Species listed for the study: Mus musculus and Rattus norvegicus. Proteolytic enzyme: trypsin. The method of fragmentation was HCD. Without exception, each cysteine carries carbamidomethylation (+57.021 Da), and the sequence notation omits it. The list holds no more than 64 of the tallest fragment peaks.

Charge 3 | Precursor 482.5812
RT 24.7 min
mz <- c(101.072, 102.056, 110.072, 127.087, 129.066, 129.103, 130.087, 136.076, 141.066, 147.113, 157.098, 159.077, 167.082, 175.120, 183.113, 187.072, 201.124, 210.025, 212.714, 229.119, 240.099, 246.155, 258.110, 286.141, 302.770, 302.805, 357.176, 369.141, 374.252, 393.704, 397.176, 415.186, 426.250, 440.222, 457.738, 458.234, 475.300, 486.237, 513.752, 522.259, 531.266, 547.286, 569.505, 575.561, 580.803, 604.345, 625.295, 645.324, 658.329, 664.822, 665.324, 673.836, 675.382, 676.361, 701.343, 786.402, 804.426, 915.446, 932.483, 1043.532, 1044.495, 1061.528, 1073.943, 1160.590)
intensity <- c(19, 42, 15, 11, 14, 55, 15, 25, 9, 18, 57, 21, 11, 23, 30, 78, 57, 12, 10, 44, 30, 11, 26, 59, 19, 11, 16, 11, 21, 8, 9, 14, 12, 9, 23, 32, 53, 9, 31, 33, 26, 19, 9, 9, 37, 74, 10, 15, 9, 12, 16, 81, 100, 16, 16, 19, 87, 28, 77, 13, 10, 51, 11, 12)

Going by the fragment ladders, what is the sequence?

With a charge of 3+, the precursor at m/z 482.5812 amounts to 1444.722 Da as a neutral molecule.

y series | from C-terminus | start H2O + H+ (19.018):
y1 147.113: +128.095 = K
y3 374.252: +227.139 = a gap that fits A + R, or L/I + N, or Q + V (order open)
y4 475.300: +101.048 = T
y5 604.345: +129.045 = E
y6 675.382: +71.037 = A
y7 804.426: +129.044 = E
y8 932.483: +128.057 = Q
y9 1061.528: +129.045 = E
y10 1160.590: +99.062 = V
From the last y ion to the whole peptide (MH+): 285.14 = a gap that fits E + R, or V + W (order open)

b ladder (N-terminus first), start = proton (1.007):
b(n) 157.098: +156.091 = a gap that fits R, or G + V (order open)
b(n) 286.141: +129.043 = E

Combined: <gap 156.091>EVEQEAET<gap 227.139>K. These steps give only the mass of each gap.

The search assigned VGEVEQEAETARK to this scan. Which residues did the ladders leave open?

- VG: calculated 156.090, observed 156.091
- AR: calculated 227.138, observed 227.139
Its calculated mass is 1444.716 Da, and the precursor gives 1444.722.

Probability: 99%
What each peak is: 147.113 [y1]; 374.252 [y3]; 475.300 [y4]; 604.345 [y5]; 675.382 [y6]; 804.426 [y7]; 932.483 [y8]; 1061.528 [y9]; 531.266 [y9^2]; 1160.590 [y10]; 580.803 [y10^2]; 645.324 [y11^2]; 673.836 [y12^2]; 157.098 [b2]; 286.141 [b3]; 130.087 [y1-NH3]; 457.738 [y8-H2O^2]; 458.234 [y8-NH3^2]; 1044.495 [y9-NH3]; 522.259 [y9-H2O^2]; 665.324 [y12-NH3^2]; 129.103 [a2]; 159.077 [int. GE-CO]; 187.072 [int. GE]; 201.124 [int. EV-CO]; 229.119 [int. EV]; 240.099 [int. EQ-H2O]; 258.110 [int. EQ]; 357.176 [int. VEQ]; 415.186 [int. GEVE]; 101.072 [immonium Q]; 102.056 [immonium E]